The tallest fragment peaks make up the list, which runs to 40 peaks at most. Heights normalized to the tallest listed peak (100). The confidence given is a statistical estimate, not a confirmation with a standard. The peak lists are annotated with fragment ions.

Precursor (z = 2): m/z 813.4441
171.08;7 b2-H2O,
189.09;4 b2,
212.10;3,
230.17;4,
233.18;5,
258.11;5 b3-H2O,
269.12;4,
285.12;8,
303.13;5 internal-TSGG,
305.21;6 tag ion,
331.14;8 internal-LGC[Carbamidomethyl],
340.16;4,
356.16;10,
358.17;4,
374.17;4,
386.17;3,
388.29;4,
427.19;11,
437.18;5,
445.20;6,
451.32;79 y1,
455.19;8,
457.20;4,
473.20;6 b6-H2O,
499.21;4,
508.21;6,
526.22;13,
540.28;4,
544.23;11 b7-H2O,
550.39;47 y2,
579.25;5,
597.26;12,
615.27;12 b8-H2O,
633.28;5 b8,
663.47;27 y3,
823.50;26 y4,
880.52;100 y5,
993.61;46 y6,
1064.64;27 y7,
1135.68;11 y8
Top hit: STSGGTAALGC[Carbamidomethyl]LVK[TMTpro], 0.99
Mods: carbamidomethylation on C11 and a TMTpro tag on K14
Calculated mass: 1624.8779 Da
Matched intensity: 77%
Bonds covered: 9 of 13
Observed mass: 1624.874 Da
Order not fixed by the main ion series: S1-T2, S3-T6

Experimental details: The sample was obtained from Homo sapiens. Peptides were generated by digestion with trypsin. Precursors were fragmented using HCD; instrument: Orbitrap Exploris 480.